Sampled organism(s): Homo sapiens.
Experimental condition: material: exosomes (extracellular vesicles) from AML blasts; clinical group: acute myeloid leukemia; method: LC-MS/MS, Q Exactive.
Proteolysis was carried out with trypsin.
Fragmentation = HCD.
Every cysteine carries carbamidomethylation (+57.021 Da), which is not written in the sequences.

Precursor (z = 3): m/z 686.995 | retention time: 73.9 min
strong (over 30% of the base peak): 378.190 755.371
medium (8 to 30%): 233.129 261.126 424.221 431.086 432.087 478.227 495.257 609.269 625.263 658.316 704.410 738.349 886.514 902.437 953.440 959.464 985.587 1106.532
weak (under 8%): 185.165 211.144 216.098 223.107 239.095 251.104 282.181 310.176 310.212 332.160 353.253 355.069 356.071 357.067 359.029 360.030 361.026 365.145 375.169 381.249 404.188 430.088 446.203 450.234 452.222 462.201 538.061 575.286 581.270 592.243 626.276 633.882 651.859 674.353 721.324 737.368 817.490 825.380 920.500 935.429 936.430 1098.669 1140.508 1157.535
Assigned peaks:
mz,ion
310.176,y_2 +YK
424.221,y_3 +N
495.257,y_4 +A
658.316,y_5 +Y
755.371,y_6 +P
378.190,y_6²⁺
902.437,y_7 +F
959.464,y_8 +G
1106.532,y_9 +F
251.104,b_2 +YS
365.145,b_3 +N
478.227,b_4 +I
625.263,b_5 +M[Oxidation]
738.349,b_6 +I
825.380,b_7 +S
953.440,b_8 +Q
1157.535,b_10 +FG
674.353,b_6-CH4SO
721.324,b_6-NH3
935.429,b_8-H2O
1140.508,b_10-NH3
223.107,a_2
450.234,a_4
216.098,internal SQ
261.126,internal IM[Oxidation]
332.160,internal PYA
375.169,internal NIM[Oxidation]
446.203,internal PYAN
462.201,internal SNIM[Oxidation]
609.269,internal PYANY
936.430,b_8-H2O iso1
ID: YSNIM[Oxidation]ISQFGFPYANYK
Conf.: 99%
Calculated mass: 2057.9557 Da; Matched intensity: 65%; Protein match: Exostosin-like 2 (EXTL2, Q9UBQ6); Order not shown by the fragments: Y1-S2, Y16-K17